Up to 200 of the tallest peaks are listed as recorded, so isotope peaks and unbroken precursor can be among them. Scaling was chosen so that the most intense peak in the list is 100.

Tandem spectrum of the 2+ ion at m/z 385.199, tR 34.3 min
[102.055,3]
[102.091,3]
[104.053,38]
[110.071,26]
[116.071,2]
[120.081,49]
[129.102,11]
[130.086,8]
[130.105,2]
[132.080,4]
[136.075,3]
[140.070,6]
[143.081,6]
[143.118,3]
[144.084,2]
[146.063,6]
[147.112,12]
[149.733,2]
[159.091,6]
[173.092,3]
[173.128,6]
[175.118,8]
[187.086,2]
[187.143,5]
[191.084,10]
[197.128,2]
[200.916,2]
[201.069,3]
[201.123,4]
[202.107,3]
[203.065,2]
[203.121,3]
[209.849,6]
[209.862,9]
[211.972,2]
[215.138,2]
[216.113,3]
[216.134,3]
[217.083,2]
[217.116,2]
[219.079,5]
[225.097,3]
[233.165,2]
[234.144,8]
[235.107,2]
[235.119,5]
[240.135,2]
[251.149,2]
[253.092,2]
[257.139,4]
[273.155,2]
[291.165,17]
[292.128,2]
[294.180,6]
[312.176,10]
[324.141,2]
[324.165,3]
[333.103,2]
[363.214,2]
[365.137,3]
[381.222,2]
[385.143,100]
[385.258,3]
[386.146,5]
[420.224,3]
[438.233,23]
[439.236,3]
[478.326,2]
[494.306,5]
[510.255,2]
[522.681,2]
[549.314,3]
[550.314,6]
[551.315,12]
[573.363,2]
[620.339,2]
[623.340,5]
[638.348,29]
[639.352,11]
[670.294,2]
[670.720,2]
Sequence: MSLFGSK
Assignment confidence: 0.99
Monoisotopic mass: 768.3840 Da
Bonds covered: 6 of 6
Neutral mass: 768.383 Da
What each peak is: 147.112 = y_1 | 234.144 = y_2 | 291.165 = y_3 | 438.233 = y_4 | 551.315 = y_5 | 638.348 = y_6 | 219.079 = b_2 | 129.102 = y_1-H2O | 130.086 = y_1-NH3 | 216.134 = y_2-H2O | 273.155 = y_3-H2O | 420.224 = y_4-H2O | 620.339 = y_6-H2O | 201.069 = b_2-H2O | 191.084 = a_2 | 173.128 = int(SL-CO) | 201.123 = int(SL) | 292.128 = int(FGS) | 104.053 = Imm-M | 120.081 = Imm-F | 130.105 = y_1-H2O 13C | 439.236 = y_4 13C | 639.352 = y_6 13C

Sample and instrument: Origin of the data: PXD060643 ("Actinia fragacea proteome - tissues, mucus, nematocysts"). Derived from Actinia fragacea. Sample details: extract: SDT buffer protein extract, trypsin digest. The protease here was trypsin. MS/MS acquired on Q Exactive HF.